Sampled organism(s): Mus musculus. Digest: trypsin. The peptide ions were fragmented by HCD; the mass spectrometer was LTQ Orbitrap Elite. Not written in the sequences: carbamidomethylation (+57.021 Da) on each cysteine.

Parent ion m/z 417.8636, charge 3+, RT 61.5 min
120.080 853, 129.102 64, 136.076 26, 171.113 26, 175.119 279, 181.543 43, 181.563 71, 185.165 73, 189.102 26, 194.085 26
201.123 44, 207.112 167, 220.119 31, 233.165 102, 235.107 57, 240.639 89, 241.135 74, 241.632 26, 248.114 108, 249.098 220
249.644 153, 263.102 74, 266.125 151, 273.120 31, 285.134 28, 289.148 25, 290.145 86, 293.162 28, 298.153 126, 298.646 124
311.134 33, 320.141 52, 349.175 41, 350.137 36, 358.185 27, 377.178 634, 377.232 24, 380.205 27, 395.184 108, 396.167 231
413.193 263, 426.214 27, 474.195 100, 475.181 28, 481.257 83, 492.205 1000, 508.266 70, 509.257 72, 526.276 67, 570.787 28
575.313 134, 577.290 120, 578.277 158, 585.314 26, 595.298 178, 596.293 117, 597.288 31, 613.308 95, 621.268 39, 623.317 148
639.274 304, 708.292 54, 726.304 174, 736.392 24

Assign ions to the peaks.
175.119 -> y1+ +R | 290.145 -> y2+ +D | 377.178 -> y3+ +S | 492.205 -> y4+ +D | 639.274 -> y5+ +F | 320.141 -> y5++ | 726.304 -> y6+ +S | 266.125 -> b2+ +QH | 413.193 -> b3+ +F | 526.276 -> b4+ +I | 613.308 -> b5+ +S | 273.120 -> y2-NH3+ | 474.195 -> y4-H2O+ | 475.181 -> y4-NH3+ | 621.268 -> y5-H2O+ | 311.134 -> y5-H2O++ | 708.292 -> y6-H2O+ | 248.114 -> b2-H2O+ | 249.098 -> b2-NH3+ | 395.184 -> b3-H2O+ | 396.167 -> b3-NH3+ | 508.266 -> b4-H2O+ | 595.298 -> b5-H2O+ | 298.153 -> b5-H2O++ | 298.646 -> b5-NH3++ | 585.314 -> a5+ | 201.123 -> IS internal | 207.112 -> SF-CO internal | 235.107 -> SF internal | 263.102 -> FD internal | 285.134 -> HF internal | 350.137 -> SFD internal | 120.080 -> imm(F)

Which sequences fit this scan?
- QHFISFDSDR 99%